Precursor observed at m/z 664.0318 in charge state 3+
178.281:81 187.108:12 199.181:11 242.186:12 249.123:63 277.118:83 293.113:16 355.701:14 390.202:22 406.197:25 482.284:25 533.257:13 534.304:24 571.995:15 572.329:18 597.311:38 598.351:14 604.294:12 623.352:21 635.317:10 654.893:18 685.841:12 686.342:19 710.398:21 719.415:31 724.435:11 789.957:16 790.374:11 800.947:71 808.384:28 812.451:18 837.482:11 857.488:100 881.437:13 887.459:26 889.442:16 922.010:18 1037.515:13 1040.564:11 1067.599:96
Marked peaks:
- y4, 482.284
- y5, 597.311
- y6, 710.398
- y6++, 355.701
- y9, 1067.599
- y9++, 534.304
- y10++, 598.351
- y11++, 654.893
- y12++, 719.415
- y13++, 800.947
- y14++, 857.488
- y14+++, 571.995
- y15++, 922.010
- b2, 277.118
- b3, 390.202
- a2, 249.123
- internal LK, 242.186
- internal YE, 293.113
- internal ELY, 406.197
- y14+++ isotope, 572.329
Matches:
#1 FELYELKPFIIDAVHR	secure, 99%
PTMs: none; Elemental formula: C96H144N22O24; Share of listed intensity explained: 67%; Source protein: DEAD-box ATP-dependent RNA helicase CshB (cshB, P54475); Organism: Bacillus subtilis; Neutral mass: 1989.074 Da; Residues the ladder does not order: P8-I10, A13-R16

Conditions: The biological material was derived from Bacillus subtilis subsp. subtilis str. 168. The sample: strain: 168; material: cells, soluble proteome; treatment: in-cell crosslinking with DSSO; extract: crosslinked peptides enriched by cation exchange and size exclusion chromatography. Cleaved with trypsin. Spectra were acquired on Orbitrap Fusion Lumos.